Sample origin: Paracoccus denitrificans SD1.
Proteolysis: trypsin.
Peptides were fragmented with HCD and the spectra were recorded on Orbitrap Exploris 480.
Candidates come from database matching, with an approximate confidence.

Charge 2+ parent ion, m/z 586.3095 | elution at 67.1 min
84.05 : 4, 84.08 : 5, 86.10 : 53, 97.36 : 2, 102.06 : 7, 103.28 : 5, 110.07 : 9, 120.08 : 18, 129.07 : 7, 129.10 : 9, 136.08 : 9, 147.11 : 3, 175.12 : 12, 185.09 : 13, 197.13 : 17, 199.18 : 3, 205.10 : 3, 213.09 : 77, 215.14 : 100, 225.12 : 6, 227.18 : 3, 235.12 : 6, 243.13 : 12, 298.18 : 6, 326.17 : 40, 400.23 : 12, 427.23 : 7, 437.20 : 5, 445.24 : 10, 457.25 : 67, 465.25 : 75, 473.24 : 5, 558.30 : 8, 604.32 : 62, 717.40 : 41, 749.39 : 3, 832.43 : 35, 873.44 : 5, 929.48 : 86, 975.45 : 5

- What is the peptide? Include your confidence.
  {"EIPDLFGGPAR": "99%"}

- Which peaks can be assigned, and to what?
  a2 215.14
y9 929.48
int(PD) 213.09
y9(2+) 465.25
y5 457.25
y6 604.32
Imm-L/I 86.10
y7 717.40
int(IPD) 326.17
y8 832.43
Imm-F 120.08
int(PD-CO) 185.09
y1 175.12
b2 243.13
y4 400.23
a1 102.06
b2-H2O 225.12
int(PDLF) 473.24
b4-H2O 437.20
Imm-E-H2O 84.05
int(FG) 205.10

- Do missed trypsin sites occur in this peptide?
  None.